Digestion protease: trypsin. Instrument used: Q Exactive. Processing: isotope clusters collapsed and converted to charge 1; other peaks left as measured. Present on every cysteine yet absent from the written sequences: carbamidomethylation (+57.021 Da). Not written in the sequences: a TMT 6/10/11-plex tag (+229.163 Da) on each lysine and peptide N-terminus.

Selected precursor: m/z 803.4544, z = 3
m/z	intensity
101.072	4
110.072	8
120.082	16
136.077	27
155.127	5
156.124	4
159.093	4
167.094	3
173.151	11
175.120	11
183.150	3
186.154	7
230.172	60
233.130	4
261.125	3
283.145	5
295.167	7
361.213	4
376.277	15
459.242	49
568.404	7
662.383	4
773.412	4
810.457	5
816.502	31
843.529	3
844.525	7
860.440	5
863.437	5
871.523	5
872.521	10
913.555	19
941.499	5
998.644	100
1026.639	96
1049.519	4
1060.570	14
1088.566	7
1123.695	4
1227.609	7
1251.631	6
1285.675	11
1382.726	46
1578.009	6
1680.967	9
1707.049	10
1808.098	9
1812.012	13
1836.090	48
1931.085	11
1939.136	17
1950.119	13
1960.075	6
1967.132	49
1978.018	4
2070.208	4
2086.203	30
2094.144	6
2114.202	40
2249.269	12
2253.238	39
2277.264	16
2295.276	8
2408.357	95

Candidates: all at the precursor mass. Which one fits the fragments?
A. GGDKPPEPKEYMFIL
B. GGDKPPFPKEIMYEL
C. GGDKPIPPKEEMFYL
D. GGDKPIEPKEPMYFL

It's C: GGDKPIPPKEEMFYL. Ion matches (b and y): 5 for A, 5 for B, 15 for C and 9 for D.

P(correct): 0.99
Marked peaks: 998.644 [a6] | 1026.639 [b6] | 2408.357 [precursor] | 230.172 [cleaved tag] | 1967.132 [b12] | 459.242 [b3] | 1836.090 [b11] | 1382.726 [y9] | 2114.202 [b13] | 816.502 [b4] | 2086.203 [a13] | 136.077 [imm Y] | 913.555 [b5] | 1939.136 [a12] | 2277.264 [b14] | 120.082 [imm F] | 1950.119 [y12] | 2249.269 [a14] | 1285.675 [y8] | 1707.049 [b10] | 1808.098 [a11] | 568.404 [int KPI] | 295.167 [y2] | 1578.009 [b9] | 941.499 [int PPKEEM] | 810.457 [int PPKEE] | 1123.695 [b7]